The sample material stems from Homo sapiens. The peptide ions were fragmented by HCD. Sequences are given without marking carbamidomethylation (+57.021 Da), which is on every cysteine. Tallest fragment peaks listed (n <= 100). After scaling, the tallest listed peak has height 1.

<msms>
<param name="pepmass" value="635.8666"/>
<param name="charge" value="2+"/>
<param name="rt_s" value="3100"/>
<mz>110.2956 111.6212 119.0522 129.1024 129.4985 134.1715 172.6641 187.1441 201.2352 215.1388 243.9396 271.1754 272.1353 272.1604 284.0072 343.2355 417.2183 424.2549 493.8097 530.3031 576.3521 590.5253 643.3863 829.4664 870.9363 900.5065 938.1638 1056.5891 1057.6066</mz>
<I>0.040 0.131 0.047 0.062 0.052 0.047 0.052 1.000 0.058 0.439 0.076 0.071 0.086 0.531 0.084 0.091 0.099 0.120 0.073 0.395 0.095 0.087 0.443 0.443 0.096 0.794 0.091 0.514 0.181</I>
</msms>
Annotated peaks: 417.2183 y3, 530.3031 y4, 643.3863 y5, 829.4664 y6, 900.5065 y7, 1056.5891 y9, 215.1388 b2, 272.1604 b3, 272.1353 y2-NH3, 424.2549 b5-H2O, 187.1441 a2
Putative peptide: TLGVAWLLQNR
Match probability: 99%
Modified residues: none; Molecular formula: C58H95N17O15; Calculated monoisotopic mass: 1269.7194 Da; Share of listed intensity explained: 77%; Protein match: Tetratricopeptide repeat protein 23-like (TTC23L, Q6PF05); Location: 169-179; Neutral mass: 1269.719 Da; Residues whose order the peaks leave open: T1-L2, Q9-R11